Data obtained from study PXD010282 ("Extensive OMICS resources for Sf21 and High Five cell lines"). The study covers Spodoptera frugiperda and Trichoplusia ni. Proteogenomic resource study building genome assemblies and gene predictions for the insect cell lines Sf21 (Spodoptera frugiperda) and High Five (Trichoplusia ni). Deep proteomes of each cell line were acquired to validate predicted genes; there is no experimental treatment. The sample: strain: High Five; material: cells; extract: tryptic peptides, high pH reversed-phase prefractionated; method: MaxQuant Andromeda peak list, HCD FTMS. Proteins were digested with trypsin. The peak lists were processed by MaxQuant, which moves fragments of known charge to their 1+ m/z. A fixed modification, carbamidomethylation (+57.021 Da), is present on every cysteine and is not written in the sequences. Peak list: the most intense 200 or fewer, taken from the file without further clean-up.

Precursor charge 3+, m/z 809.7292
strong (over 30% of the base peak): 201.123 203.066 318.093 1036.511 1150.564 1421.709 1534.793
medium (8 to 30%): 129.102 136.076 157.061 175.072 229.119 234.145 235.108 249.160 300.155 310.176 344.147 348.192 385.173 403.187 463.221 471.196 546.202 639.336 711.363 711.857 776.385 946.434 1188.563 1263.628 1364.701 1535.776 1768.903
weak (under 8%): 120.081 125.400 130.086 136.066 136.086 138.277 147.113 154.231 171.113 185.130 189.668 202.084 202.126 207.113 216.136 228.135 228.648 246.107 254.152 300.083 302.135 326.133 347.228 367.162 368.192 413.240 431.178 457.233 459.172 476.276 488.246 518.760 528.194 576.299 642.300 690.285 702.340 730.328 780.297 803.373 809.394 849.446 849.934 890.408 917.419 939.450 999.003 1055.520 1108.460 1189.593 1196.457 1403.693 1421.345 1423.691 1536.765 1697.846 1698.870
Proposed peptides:
#1 SDDIDIAYIGTLNPYHYELSK (confidence 0.99)
Mods: none | Elemental formula: C110H163N25O37 | Calculated monoisotopic mass: 2426.1642 Da | Share of listed intensity explained: 80% | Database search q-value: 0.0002 | Protein: Trans-1,2-dihydrobenzene-1,2-diol dehydrogenase (LOC113502165, A0A7E5WFA4) | Location: 65-85 | Stretches of unproven order: S1-D2
Assigned peaks: y1-H2O+ = 129.102, y1-NH3+ = 130.086, Imm-Y = 136.076, y1+ = 147.113, int. IG = 171.113, a2+ = 175.072, int. IA = 185.130, int. LS = 201.123, int. LS isotope = 202.126, b2+ = 203.066, int. AY-CO = 207.113, y2-H2O+ = 216.136, int. LN = 228.135, int. DI = 229.119, y2+ = 234.145, int. AY = 235.108, b3-H2O+ = 300.083, int. DIA = 300.155, b3+ = 318.093, int. DDI = 344.147, y3+ = 347.228, int. IAY = 348.192, int. IDIA = 413.240, b4+ = 431.178, int. DIDI = 457.233, int. DDID = 459.172, int. DIAY = 463.221, y4+ = 476.276, y8++ = 518.760, b5-H2O+ = 528.194, b5+ = 546.202, y5+ = 639.336, int. PYHYE = 690.285, y12-H2O++ = 702.340, y12++ = 711.363, b7+ = 730.328, y6+ = 776.385, int. PYHYEL = 803.373, y14++ = 849.446, y7+ = 939.450, y17++ = 999.003, y8+ = 1036.511, y9+ = 1150.564, y10+ = 1263.628, y11+ = 1364.701, y12-H2O+ = 1403.693, y12+ = 1421.709, y13+ = 1534.793, y14+ = 1697.846, y15+ = 1768.903